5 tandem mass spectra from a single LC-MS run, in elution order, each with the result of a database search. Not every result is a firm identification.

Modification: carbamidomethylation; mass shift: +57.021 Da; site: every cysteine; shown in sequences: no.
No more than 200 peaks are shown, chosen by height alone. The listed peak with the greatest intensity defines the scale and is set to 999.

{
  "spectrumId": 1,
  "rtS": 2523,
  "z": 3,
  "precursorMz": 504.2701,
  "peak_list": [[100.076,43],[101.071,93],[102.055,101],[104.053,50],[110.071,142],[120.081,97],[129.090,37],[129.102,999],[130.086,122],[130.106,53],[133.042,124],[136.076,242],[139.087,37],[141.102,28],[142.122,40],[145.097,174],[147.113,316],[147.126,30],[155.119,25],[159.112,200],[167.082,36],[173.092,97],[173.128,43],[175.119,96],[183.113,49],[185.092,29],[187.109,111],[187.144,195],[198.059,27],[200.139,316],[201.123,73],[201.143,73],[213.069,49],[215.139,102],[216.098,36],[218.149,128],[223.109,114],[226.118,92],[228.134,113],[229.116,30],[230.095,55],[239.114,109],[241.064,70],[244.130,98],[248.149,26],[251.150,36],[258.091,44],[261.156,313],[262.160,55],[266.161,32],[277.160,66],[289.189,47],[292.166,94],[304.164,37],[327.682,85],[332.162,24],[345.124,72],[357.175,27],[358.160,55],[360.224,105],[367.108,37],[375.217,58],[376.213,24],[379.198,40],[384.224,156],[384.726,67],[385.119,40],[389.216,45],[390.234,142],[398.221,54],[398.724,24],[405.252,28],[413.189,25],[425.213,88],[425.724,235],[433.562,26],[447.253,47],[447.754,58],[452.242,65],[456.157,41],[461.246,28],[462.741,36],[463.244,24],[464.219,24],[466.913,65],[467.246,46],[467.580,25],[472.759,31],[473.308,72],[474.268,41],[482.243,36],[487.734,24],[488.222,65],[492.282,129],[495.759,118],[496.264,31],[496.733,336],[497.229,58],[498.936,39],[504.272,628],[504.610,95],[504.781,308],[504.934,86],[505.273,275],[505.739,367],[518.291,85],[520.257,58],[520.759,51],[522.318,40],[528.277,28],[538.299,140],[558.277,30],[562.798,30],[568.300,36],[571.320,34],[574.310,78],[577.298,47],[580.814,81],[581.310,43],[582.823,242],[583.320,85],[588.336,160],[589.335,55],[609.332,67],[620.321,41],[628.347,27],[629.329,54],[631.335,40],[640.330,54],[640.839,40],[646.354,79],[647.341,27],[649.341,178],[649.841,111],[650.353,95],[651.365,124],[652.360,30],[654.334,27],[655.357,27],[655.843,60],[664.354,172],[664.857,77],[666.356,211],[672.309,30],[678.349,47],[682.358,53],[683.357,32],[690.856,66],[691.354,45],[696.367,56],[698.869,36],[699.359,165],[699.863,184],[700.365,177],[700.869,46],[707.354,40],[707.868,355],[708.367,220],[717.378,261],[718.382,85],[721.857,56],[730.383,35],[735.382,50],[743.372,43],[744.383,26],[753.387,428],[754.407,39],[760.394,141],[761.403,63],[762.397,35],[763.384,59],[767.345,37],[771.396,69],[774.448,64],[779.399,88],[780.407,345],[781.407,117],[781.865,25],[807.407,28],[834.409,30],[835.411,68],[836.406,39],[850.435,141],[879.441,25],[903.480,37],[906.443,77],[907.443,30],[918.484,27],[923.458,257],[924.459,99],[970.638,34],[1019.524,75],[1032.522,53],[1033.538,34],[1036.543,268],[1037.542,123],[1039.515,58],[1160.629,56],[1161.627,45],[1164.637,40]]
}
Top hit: no reliable match
Observed mass: 1509.788 Da

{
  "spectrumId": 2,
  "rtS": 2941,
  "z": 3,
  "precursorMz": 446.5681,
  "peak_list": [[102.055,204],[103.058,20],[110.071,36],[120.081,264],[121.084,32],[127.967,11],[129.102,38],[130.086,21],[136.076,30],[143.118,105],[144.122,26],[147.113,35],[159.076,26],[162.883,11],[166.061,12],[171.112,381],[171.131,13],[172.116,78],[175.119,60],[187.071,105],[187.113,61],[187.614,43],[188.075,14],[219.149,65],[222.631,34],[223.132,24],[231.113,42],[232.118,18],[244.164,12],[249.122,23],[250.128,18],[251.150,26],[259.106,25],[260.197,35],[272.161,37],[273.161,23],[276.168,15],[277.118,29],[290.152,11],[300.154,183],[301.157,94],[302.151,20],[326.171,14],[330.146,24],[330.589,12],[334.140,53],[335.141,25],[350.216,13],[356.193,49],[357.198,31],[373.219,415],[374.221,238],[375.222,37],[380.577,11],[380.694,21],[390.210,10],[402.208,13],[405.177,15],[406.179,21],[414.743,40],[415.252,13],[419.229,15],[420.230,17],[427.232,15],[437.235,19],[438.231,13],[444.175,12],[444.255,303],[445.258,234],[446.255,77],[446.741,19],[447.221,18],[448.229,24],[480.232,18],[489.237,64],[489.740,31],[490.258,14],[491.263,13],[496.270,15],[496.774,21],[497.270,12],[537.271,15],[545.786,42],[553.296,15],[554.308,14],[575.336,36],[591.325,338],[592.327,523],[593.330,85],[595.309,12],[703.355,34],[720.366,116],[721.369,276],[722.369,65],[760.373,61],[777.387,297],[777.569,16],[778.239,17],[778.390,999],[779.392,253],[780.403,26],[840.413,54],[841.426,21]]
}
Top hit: no confident match
Observed mass: 1336.682 Da

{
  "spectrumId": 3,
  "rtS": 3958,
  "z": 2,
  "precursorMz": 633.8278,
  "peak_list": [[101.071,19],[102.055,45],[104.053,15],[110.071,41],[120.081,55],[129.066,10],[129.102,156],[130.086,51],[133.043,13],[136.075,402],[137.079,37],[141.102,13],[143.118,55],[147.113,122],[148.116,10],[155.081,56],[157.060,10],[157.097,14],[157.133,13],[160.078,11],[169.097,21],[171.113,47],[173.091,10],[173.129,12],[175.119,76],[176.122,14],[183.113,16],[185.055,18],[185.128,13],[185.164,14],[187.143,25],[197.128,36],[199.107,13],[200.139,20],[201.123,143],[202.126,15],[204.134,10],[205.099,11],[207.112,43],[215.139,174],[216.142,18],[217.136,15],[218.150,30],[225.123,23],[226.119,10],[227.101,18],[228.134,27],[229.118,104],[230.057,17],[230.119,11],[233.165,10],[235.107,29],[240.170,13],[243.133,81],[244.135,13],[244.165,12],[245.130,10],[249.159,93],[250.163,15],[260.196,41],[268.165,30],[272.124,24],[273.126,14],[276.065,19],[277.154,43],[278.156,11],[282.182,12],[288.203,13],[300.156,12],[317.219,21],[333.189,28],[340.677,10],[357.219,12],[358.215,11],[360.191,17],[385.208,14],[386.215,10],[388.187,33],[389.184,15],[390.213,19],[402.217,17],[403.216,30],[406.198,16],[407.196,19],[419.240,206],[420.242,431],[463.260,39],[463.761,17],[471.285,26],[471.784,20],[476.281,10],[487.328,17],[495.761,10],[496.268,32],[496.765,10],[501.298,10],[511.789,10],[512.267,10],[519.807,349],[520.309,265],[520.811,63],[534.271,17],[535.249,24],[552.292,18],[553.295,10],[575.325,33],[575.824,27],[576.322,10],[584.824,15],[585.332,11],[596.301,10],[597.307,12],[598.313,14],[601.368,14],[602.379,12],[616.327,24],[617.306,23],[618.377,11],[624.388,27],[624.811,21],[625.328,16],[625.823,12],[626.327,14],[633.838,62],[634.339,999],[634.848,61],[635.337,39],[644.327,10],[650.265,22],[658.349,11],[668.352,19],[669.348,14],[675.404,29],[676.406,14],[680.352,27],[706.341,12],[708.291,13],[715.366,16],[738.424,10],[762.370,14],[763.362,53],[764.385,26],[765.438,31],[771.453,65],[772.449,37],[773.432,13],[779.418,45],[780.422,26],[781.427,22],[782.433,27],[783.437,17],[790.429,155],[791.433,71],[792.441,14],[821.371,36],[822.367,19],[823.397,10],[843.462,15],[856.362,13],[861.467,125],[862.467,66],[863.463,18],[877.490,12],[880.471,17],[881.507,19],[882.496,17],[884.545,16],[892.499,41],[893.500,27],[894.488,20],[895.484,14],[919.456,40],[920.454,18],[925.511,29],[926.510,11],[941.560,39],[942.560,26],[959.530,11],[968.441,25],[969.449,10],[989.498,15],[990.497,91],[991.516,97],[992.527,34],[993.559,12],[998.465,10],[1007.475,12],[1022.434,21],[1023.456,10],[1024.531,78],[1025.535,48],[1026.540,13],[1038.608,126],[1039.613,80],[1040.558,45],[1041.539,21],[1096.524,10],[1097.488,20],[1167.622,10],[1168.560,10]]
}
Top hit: YLEAQTLATEK - weak
Observed mass: 1265.641 Da
Identified fragments: 147.11 = y1 +K, 790.43 = y7, 861.47 = y8 +A, 495.76 = y9 2+ +E, 277.15 = b2 +YL, 406.20 = b3 +E, 706.34 = b6 +AQT, 991.52 = b9 +LAT, 129.10 = y1-H2O, 130.09 = y1-NH3, 843.46 = y8-H2O, 388.19 = b3-H2O, 249.16 = a2, 101.07 = Imm-Q, 102.06 = Imm-E, 136.08 = Imm-Y, 137.08 = Imm-Y 13C, 148.12 = y1 13C, 250.16 = a2 13C, 278.16 = b2 13C, 791.43 = y7 13C, 792.44 = y7 13C2, 862.47 = y8 13C, 863.46 = y8 13C2, 992.53 = b9 13C
Further peaks fit a co-eluting peptide: VGDIVLAGTAYGK, 2+, precursor 632.35. Ions: 157.10 = b2, 204.13 = y2, 272.12 = b3, 385.21 = b4, 596.30 = y6, 780.42 = y8

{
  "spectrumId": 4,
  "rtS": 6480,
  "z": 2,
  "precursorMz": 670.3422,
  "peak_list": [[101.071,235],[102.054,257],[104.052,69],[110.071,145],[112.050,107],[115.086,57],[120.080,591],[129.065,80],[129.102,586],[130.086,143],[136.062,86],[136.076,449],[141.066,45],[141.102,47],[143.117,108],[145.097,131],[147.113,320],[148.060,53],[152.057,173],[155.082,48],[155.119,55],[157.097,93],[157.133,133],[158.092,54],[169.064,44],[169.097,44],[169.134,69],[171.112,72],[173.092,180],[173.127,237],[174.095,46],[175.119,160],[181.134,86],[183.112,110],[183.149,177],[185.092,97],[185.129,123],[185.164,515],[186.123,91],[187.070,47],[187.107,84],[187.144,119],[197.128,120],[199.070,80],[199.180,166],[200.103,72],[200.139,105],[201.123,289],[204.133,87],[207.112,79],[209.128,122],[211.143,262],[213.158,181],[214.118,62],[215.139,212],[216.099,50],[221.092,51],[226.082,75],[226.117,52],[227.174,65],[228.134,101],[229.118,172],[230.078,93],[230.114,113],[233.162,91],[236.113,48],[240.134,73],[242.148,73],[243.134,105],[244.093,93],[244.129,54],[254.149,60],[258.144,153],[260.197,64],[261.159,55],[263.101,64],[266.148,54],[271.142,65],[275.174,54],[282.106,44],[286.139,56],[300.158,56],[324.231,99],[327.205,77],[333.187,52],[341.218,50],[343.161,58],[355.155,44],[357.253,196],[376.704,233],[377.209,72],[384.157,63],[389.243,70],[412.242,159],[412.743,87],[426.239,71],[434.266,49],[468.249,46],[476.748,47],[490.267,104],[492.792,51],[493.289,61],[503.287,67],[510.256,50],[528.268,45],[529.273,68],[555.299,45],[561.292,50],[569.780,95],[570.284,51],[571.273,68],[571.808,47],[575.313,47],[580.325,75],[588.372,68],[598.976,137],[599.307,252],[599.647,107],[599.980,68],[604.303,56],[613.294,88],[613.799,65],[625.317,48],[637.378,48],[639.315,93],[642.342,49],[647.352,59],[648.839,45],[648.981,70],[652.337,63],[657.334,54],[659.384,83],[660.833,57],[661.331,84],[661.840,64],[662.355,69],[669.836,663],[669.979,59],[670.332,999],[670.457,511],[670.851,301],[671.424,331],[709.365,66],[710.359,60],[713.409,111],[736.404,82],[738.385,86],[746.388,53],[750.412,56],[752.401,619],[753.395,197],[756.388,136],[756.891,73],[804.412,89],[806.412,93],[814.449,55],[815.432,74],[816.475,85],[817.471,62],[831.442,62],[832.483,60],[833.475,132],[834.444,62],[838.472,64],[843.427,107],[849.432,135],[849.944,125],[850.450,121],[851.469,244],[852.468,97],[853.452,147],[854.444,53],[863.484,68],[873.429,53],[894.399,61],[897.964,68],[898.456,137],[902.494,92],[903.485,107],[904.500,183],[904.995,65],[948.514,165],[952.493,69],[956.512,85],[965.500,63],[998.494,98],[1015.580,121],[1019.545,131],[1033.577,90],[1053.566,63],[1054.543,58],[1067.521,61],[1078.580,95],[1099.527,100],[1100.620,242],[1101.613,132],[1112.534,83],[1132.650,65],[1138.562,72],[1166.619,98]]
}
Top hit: no reliable match
Observed mass: 1338.670 Da

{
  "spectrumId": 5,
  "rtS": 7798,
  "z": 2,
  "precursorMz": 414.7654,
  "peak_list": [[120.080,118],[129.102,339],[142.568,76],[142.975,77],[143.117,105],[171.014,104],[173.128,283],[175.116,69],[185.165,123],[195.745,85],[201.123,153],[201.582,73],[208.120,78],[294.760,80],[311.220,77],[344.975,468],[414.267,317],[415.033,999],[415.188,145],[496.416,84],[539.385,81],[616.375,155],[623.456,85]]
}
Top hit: no peptide assigned
Observed mass: 827.516 Da

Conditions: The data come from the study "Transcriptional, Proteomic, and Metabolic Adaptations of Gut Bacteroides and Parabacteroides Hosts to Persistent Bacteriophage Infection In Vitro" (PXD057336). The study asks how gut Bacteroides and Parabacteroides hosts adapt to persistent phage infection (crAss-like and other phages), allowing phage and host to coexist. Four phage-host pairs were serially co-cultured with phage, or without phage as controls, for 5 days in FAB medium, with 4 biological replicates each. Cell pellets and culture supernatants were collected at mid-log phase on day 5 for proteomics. Enzyme: trypsin. Instrument: Orbitrap Exploris 480; fragmentation: HCD.